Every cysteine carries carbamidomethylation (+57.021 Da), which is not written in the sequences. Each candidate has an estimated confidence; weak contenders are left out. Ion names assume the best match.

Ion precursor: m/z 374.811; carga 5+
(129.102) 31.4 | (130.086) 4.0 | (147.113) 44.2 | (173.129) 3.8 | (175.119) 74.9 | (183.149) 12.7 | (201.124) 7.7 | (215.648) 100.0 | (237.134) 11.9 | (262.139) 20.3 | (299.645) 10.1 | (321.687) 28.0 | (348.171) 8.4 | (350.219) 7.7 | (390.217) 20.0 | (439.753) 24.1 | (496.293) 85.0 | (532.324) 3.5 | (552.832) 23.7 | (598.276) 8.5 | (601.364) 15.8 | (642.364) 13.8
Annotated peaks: 175.119 (y1 +R), 215.648 (y3^2 +VR), 642.364 (y5 +PD), 321.687 (y5^2), 390.217 (y6^2 +H), 439.753 (y7^2 +V), 496.293 (y8^2 +I), 552.832 (y9^2 +I), 601.364 (y10^2 +P), 237.134 (internal-VH), 350.219 (internal-IVH)
Plausible peptides:
1) APDKAADPIIVHPDVRR - 0.99
Calculated mass: 1869.0221 Da
Share of listed intensity explained: 72%
Cleavages seen: 8 of 16
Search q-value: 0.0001
Source protein: 3-methylmercaptopropionyl-CoA dehydrogenase (PP_0368, Q88QW6)
Species: Pseudomonas putida
Observed mass: 1869.019 Da
Residues whose order the peaks leave open: A1-D7, P13-D14, V15-R16

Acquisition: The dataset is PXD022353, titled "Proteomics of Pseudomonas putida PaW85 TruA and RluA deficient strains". Taxonomy: Pseudomonas putida KT2440. The proteins underwent trypsin digestion. The mass spectrometer used for acquisition was LTQ Orbitrap XL.